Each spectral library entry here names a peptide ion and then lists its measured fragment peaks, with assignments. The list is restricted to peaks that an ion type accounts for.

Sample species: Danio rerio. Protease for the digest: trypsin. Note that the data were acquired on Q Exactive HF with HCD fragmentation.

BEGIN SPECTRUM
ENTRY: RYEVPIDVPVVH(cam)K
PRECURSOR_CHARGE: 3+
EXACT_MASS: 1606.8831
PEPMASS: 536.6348
110.072 ... 6 "H immonium"
129.103 ... 9 "y1-H2O"
130.086 ... 6 "y1-NH3"
136.076 ... 11 "Y immonium"
147.113 ... 7 "y1"
169.134 ... 9 "int(VP-CO)"
197.129 ... 7 "int(VP)"
318.696 ... 44 "y5++"
323.173 ... 16 "b5++"
326.172 ... 33 "int(EVP)"
341.193 ... 25 "y2"
379.712 ... 7 "b6++"
440.264 ... 17 "y3"
449.212 ... 14 "b3"
490.277 ... 11 "int(PVVH(cam))"
520.285 ... 10 "a4"
539.331 ... 12 "y4"
548.284 ... 93 "b4"
636.384 ... 80 "y5"
758.418 ... 16 "b6"
850.484 ... 21 "y7"
873.448 ... 100 "b7"
972.514 ... 11 "b8"
END SPECTRUM
Confidence in the match: high, 90%

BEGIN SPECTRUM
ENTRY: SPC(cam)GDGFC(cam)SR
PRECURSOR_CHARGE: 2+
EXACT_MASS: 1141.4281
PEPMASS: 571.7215
133.043 ... 52 "C(cam) immonium"
157.098 ... 50 "a2"
175.119 ... 41 "y1"
185.093 ... 100 "b2"
365.130 ... 15 "int(GFC(cam))"
479.680 ... 15 "y8++"
528.206 ... 70 "y9++"
626.271 ... 55 "y5"
741.295 ... 26 "y6"
798.322 ... 94 "y7"
958.350 ... 100 "y8"
END SPECTRUM
Confidence in the match: very high, 99%

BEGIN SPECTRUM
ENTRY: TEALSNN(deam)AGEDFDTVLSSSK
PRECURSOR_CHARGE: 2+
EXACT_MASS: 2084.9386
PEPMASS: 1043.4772
129.102 ... 8 "y1-H2O"
147.112 ... 11 "y1"
203.104 ... 10 "a2"
231.097 ... 45 "b2"
234.145 ... 10 "y2"
302.135 ... 100 "b3"
321.177 ... 13 "y3"
408.208 ... 29 "y4"
415.220 ... 12 "b4"
521.292 ... 40 "y5"
721.415 ... 17 "y7"
836.422 ... 12 "y8"
983.503 ... 17 "y9"
1098.530 ... 30 "y10"
1284.590 ... 49 "y12"
1355.622 ... 39 "y13"
1470.662 ... 14 "y14"
1584.690 ... 42 "y15"
1671.728 ... 44 "y16"
END SPECTRUM
Confidence in the match: high, 95%